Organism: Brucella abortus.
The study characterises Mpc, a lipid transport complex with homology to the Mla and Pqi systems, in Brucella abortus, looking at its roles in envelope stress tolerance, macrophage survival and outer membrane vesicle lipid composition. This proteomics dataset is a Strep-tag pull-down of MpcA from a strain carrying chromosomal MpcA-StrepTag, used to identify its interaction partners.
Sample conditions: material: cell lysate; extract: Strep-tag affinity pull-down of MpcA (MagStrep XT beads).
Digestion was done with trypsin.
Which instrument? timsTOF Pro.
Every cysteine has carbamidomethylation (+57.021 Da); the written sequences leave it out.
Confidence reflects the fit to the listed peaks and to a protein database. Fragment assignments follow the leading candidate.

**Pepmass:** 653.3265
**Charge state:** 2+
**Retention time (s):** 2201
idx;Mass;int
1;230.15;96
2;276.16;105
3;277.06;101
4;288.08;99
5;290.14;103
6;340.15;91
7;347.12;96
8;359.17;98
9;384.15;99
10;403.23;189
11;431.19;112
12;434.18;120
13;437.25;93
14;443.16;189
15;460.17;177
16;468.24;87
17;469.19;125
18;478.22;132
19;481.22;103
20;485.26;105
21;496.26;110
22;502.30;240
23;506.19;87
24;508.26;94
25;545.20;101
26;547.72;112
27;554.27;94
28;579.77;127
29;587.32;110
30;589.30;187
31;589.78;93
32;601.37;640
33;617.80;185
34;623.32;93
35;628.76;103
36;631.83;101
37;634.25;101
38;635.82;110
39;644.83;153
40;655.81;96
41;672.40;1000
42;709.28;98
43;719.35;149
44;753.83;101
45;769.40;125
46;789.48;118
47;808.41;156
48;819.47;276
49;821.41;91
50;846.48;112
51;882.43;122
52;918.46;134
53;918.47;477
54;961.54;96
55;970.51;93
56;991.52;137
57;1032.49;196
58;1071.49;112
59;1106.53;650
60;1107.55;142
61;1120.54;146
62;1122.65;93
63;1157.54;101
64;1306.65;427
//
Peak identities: int. N(+0.98)GD 288.08, y2 290.14, y3 403.23, y9²⁺ 496.26, y4 502.30, y11²⁺ 589.30, y5 601.37, y12²⁺ 617.80, b7 634.25, y6 672.40, y7 819.47, y9 991.52, y10 1106.53
Putative IDs: {"AGAN(+0.98)GDFAVVLDR": "99%"}
PTMs: deamidation on N4
Elemental formula: C56H88N16O20
Monoisotopic mass: 1304.6361 Da
Error: +1.8 ppm
Protein match: LysM domain protein (BruAb1_0463, Q57ES6)
Observed mass: 1304.638 Da